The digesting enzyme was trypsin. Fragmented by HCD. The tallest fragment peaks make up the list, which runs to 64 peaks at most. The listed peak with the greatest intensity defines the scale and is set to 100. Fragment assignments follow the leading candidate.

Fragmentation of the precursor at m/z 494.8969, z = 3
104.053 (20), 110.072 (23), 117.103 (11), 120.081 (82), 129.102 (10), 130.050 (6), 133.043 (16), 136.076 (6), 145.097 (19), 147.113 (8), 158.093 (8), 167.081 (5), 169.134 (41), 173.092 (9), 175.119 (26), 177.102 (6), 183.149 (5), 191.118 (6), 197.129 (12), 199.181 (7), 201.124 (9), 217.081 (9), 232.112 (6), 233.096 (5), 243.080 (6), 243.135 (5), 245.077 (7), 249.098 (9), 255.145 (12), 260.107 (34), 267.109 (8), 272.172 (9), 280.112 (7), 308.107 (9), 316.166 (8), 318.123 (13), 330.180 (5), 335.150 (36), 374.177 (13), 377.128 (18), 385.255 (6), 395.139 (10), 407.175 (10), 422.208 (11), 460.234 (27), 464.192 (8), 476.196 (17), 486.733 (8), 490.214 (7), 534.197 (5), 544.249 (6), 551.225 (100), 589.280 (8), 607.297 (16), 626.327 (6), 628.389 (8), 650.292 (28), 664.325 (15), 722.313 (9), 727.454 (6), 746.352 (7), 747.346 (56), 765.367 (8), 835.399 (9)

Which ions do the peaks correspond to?
175.119 y1 +R; 335.150 y2 +C(cam); 464.192 y3 +E; 551.225 y4 +S; 650.292 y5 +V; 747.346 y6 +P; 374.177 y6++; 260.107 b2 +VC(cam); 407.175 b3 +F; 607.297 b5 +SI; 158.093 y1-NH3; 318.123 y2-NH3; 534.197 y4-NH3; 267.109 y4-H2O++; 476.196 b4-H2O; 589.280 b5-H2O; 232.112 a2; 169.134 internal-PV-CO; 197.129 internal-PV; 201.124 internal-SI; 217.081 internal-SE; 243.135 internal-IE; 280.112 internal-C(cam)F-CO; 308.107 internal-C(cam)F; 377.128 internal-C(cam)FS-H2O; 395.139 internal-C(cam)FS; 120.081 immonium F; 133.043 immonium C(cam)

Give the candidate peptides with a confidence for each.
VC(cam)FSIEPVSEC(cam)R, probability 99%

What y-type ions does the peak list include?
y1, y2, y3, y4, y5 and y6.

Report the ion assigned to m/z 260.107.
The peak at m/z 260.107 is the ion b2, which here means the first 2 residues (VC), charge 1+.

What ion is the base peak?
Ion y4 is the peak at m/z 551.225: the last 4 residues (SECR), charge 1+.

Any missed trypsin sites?
Zero missed sites.